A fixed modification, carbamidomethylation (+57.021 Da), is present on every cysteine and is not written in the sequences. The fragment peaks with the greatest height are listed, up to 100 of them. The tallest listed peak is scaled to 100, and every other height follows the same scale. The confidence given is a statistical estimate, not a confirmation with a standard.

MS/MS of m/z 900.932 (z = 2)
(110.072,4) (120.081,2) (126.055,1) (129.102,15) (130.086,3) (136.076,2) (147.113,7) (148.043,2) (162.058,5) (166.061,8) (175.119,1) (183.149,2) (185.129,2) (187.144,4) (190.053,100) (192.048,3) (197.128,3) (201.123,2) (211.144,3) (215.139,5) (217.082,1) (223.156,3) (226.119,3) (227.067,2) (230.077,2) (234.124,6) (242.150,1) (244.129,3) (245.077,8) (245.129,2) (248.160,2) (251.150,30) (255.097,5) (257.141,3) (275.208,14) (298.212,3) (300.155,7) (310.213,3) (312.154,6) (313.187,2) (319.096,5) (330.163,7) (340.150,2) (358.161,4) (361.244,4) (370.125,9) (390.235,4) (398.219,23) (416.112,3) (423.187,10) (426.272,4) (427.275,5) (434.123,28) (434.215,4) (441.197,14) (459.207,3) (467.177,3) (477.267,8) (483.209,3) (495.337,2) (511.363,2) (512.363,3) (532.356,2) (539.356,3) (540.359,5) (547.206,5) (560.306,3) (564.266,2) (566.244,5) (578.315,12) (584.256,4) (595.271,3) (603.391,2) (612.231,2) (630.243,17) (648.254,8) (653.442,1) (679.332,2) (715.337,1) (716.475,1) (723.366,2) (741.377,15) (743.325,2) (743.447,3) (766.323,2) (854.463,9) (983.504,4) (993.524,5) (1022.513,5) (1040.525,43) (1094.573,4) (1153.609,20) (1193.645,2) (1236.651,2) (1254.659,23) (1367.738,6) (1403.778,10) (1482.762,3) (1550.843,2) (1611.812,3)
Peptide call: (ac)-M(ox)EDLTIGEIYTSDKK (99%)
Formula: C77H125N17O30S
Theoretical neutral mass: 1799.8499 Da
Explained intensity: 68%
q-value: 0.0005
Source protein: Asparagine--tRNA ligase, cytoplasmic (LOC118274672, A0A2H1VNU9)
Taxon: Spodoptera frugiperda
Peaks accounted for:
129.10,y1-H2O+
130.09,y1-NH3+
136.08,Y immonium
147.11,y1+
162.06,a1+
187.14,int. LT-CO
190.05,b1+
197.13,int. LT-H2O
215.14,int. LT
217.08,int. ED-CO
227.07,int. ED-H2O
244.13,int. DK
245.08,int. ED
255.10,b2-CH4SO+
275.21,y2+
300.16,int. IGE
312.15,int. DLT-H2O
319.10,b2+
330.16,int. DLT
340.15,int. EDL-H2O
358.16,int. EDL
370.13,b3-CH4SO+
390.24,y3+
416.11,b3-H2O+
434.12,b3+
459.21,int. EDLT
467.18,int. YTSD
477.27,y4+
483.21,b4-CH4SO+
547.21,b4+
560.31,y5-H2O+
578.32,y5+
584.26,b5-CH4SO+
630.24,b5-H2O+
648.25,b5+
723.37,y6-H2O+
741.38,y6+
743.33,b6-H2O+
854.46,y7+
983.50,y8+
1022.51,y9-H2O+
1040.53,y9+
1153.61,y10+
1236.65,y11-H2O+
1254.66,y11+
1367.74,y12+
1482.76,y13+
1611.81,y14+

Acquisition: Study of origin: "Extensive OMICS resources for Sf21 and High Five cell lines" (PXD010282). The study covers Spodoptera frugiperda and Trichoplusia ni. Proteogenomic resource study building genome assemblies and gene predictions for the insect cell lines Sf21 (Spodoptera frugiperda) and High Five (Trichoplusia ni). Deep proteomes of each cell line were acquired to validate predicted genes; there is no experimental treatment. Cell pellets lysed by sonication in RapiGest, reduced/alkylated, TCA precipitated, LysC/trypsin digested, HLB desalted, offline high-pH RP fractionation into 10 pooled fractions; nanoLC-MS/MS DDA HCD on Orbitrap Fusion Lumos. Conditions of this sample: strain: Sf21; material: cells; extract: tryptic peptides, high pH reversed-phase prefractionated; method: MaxQuant Andromeda peak list, HCD FTMS. The enzyme used for digestion was trypsin. Fragment peaks have been charge-reduced to 1+ wherever their charge could be determined.